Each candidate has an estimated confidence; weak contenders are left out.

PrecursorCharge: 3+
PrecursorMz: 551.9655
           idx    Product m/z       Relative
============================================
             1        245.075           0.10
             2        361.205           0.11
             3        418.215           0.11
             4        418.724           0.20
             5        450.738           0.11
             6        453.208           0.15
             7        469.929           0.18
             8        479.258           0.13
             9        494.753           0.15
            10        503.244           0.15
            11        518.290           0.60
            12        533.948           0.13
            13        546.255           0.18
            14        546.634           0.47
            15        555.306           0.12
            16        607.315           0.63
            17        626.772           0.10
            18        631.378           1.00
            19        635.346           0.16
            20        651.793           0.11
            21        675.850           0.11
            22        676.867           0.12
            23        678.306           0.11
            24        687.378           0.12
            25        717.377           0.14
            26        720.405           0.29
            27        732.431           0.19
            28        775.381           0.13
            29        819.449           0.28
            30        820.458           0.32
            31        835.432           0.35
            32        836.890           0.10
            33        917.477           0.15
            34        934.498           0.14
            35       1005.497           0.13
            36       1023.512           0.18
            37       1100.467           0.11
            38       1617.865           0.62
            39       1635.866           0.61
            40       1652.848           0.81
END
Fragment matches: 518.290 = y3 +K[hydroxyisobutyryl]ER, 631.378 = y4 +L, 732.431 = y5 +T, 819.449 = y6 +S, 934.498 = y7 +D, 479.258 = b4, 607.315 = b5 +Q, 720.405 = b6 +I, 835.432 = b7 +D, 418.215 = b7++, 1023.512 = b9 +ST, 1005.497 = b9-H2O, 503.244 = b9-H2O++
Rank 1: LHIDQIDSTLK[hydroxyisobutyryl]ER 90%
Modifications: hydroxyisobutyrylation on K11 | Theoretical neutral mass: 1652.8733 Da | Error: +0.8 ppm | Share of listed intensity explained: 42% | Cleavages seen: 7 of 12

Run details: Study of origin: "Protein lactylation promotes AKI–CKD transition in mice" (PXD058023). Source species: Mus musculus. Experimental condition: material: kidney. Digestion was done with trypsin. Which instrument? timsTOF Pro. Peaks come from MaxQuant's processed lists, in which most multiply charged fragments are given as 1+.